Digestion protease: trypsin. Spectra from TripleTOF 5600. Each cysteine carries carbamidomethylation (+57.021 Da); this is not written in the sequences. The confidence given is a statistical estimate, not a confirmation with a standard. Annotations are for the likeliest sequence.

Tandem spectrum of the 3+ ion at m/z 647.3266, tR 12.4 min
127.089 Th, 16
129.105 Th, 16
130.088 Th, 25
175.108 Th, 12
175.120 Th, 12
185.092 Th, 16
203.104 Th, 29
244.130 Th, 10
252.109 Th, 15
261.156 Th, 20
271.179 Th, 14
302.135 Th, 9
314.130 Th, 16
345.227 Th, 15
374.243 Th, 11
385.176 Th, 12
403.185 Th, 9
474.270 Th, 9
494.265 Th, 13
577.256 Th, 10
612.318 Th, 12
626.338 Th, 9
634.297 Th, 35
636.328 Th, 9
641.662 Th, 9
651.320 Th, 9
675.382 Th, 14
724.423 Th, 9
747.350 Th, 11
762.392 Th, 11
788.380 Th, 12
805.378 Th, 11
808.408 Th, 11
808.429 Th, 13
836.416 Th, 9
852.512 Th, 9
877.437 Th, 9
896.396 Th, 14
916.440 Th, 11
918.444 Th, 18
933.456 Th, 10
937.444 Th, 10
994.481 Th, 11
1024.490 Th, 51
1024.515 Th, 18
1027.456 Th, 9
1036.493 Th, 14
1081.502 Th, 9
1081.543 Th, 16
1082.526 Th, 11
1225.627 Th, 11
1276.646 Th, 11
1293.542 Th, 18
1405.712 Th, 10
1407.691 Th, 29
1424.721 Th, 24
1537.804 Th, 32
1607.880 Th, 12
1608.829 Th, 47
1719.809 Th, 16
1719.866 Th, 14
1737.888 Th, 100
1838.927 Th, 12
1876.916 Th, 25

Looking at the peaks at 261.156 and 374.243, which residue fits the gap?
The observed gap, 113.087, agrees with the residue mass of leucine or isoleucine (L/I), 113.084.

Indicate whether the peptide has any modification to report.
None to report.

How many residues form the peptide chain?
Residues: 17.

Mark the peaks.
261.156	y2
374.243	y3
724.423	y6
852.512	y7
1225.627	y10
1424.721	y12
1537.804	y13
1608.829	y14
1737.888	y15
1838.927	y16
203.104	b2
403.185	b4
130.088	y1-17
244.130	y2-17
1407.691	y12-17
1719.866	y15-18
185.092	b2-18
385.176	b4-18
175.108	a2
641.662	parent-17(3+)
252.109	internal NH
302.135	internal TEA

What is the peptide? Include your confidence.
TTEALQAEEDKVNHLNK
Assignment confidence: secure, 99%

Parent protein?
Myosin heavy chain striated muscle (TcWFU_004602, A0ABR4Q3P8, Taenia crassiceps), residues 993 to 1009 (shared; other genes: 1).

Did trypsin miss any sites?
1: after K11.